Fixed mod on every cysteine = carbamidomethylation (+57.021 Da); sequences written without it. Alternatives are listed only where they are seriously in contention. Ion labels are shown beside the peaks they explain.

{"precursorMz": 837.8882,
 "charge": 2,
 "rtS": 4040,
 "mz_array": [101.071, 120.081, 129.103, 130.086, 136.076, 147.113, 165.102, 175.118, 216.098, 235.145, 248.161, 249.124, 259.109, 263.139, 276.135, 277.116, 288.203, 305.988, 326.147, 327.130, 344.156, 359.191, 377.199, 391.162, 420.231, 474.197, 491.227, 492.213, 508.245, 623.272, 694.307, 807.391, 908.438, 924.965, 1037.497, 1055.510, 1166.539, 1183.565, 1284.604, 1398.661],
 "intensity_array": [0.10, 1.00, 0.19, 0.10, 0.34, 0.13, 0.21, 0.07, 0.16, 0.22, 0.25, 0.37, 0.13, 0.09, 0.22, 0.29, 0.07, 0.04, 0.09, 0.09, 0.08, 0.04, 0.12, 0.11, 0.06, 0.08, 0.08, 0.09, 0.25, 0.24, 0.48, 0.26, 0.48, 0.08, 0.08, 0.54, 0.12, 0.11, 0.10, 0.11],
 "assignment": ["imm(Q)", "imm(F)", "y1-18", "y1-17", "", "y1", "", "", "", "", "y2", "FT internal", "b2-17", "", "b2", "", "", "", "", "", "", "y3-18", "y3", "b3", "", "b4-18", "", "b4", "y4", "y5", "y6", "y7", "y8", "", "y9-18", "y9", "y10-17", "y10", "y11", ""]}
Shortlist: {"FQN[Deamidated]TQFTIADMETK": "50%", "FQ[Deamidated]NTQFTIADMETK": "45%"}
The doubt is over which residue is modified.
Source protein: Acyl-CoA dehydrogenase, short-chain specific (acdB, Q188I5)
Protein positions: 276-289
Organism: Clostridioides difficile

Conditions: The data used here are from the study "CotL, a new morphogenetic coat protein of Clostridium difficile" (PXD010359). The sample originates from Clostridioides difficile 630. Recorded for this sample: strain: 630; material: spores; extract: total spore proteins, urea 8 M. Digestion of the proteins employed trypsin. Precursors were fragmented using HCD; instrument: Q Exactive HF.